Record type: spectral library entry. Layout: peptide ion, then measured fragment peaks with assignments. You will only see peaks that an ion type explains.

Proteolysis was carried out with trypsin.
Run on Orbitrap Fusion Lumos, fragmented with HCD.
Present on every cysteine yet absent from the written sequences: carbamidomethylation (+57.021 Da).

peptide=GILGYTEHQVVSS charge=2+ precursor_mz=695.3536
193.081   999 = y2
1098.554   972 = b10
143.118   968 = a2
1197.622   593 = b11
999.487   535 = b9
1106.509   456 = y10
171.112   391 = b2
175.071   373 = y2-H2O
187.107   248 = int VS
284.196   217 = b3
1219.591   194 = y11
886.424   168 = y8
136.075   151 = imm Y
292.150   121 = y3
1049.485   118 = y9
1070.558   114 = a10
871.428   114 = b8
341.218   113 = b4
Certainty: 0.99

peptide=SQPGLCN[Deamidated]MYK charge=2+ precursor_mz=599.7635
983.429   999 = y8
492.218   724 = y8++
216.097   341 = b2
129.102   262 = y1-H2O
886.378   155 = y7
543.222   123 = int PGLCN[Deamidated]
716.273   76 = y5
147.112   67 = y1
829.359   63 = y6
199.070   59 = b2-NH3
136.075   59 = imm Y
130.086   49 = y1-NH3
155.081   45 = int PG
Certainty: 0.95